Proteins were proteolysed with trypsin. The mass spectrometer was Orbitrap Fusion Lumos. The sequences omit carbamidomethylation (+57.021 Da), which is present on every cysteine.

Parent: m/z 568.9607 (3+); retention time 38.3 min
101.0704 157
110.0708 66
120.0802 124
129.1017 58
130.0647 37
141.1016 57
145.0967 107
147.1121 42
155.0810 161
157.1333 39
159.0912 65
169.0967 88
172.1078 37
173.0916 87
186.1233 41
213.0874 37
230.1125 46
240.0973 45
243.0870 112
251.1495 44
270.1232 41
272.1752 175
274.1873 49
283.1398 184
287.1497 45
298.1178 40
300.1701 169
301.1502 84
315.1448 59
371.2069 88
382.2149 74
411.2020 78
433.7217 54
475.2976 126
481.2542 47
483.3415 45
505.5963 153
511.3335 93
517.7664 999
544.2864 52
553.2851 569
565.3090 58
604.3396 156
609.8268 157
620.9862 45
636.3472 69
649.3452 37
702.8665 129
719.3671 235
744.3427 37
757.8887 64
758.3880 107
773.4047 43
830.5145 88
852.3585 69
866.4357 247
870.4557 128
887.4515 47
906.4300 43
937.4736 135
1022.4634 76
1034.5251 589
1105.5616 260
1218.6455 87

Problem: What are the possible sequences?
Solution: ATQWLAPAFDEATRK (prob. 0.99)

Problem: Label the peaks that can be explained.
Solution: imm. Q = 101.0704 | imm. F = 120.0802 | y(1)-H2O = 129.1017 | internal AP-CO = 141.1016 | a(2) = 145.0967 | y(1) = 147.1121 | b(2)-H2O = 155.0810 | imm. W = 159.0912 | internal AP = 169.0967 | b(2) = 173.0916 | internal TQ = 230.1125 | internal WL-CO = 272.1752 | b(3)-H2O = 283.1398 | internal QW-CO = 287.1497 | internal WL = 300.1701 | b(3) = 301.1502 | internal QW = 315.1448 | internal WLA = 371.2069 | y(7)++ = 433.7217 | y(4) = 475.2976 | y(9)++ = 517.7664 | y(10)++ = 553.2851 | y(5) = 604.3396 | y(11)++ = 609.8268 | y(12)++ = 702.8665 | y(6) = 719.3671 | y(13)-H2O++ = 757.8887 | y(13)-NH3++ = 758.3880 | y(7) = 866.4357 | y(8) = 937.4736 | y(9) = 1034.5251 | y(10) = 1105.5616 | y(11) = 1218.6455
Likely also present: RAGLLHDIGKVPDEETELPHALYGGR/5 at m/z 569.50, with b(5) = 511.3335 | y(5) = 565.3090 | y(6) = 636.3472 | y(7) = 773.4047 | y(8) = 870.4557